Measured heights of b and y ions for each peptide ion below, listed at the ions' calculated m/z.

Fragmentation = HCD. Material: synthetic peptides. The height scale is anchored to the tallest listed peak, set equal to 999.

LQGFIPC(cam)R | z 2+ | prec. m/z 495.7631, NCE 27
{175.119, 20} y1
{242.150, 290} b2
{299.171, 60} b3
{432.202, 360} y3
{439.221, 50} y7(2+)
{446.240, 40} b4
{545.286, 110} y4
{692.355, 70} y5
{749.376, 999} y6
{877.435, 40} y7

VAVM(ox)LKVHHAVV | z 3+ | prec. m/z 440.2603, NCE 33
{118.086, 270} y1
{171.113, 999} b2
{217.155, 210} y2
{270.181, 70} b3
{288.192, 30} y3
{395.240, 30} y7(2+)
{425.251, 280} y4
{447.765, 80} b8(2+)
{451.782, 50} y8(2+)
{516.295, 380} b9(2+)
{525.300, 240} y9(2+)
{530.301, 40} b5
{551.813, 470} b10(2+)
{562.310, 150} y5
{574.834, 240} y10(2+)
{601.347, 70} b11(2+)
{610.353, 370} y11(2+)
{658.396, 70} b6
{661.378, 100} y6
{757.464, 30} b7
{789.473, 130} y7
{894.523, 30} b8
{902.557, 140} y8
{1049.592, 50} y9

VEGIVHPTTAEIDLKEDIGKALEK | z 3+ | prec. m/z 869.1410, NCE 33
{147.113, 500} y1
{229.118, 719} b2
{276.155, 390} y2
{286.140, 819} b3
{389.239, 160} y3
{399.224, 480} b4
{460.277, 360} y4
{498.292, 120} b5
{565.824, 260} y10(2+)
{622.366, 330} y11(2+)
{635.351, 719} b6
{645.393, 440} y6
{736.422, 90} y13(2+)
{758.477, 320} y7
{836.462, 160} y15(2+)
{873.504, 370} y8
{924.473, 140} b17(2+)
{986.036, 999} y18(2+)
{1002.547, 849} y9
{1054.565, 120} y19(2+)
{1130.642, 370} y10
{1134.579, 669} b11
{1189.152, 100} y22(2+)
{1358.753, 280} y12
{1362.690, 599} b13
{1475.774, 140} b14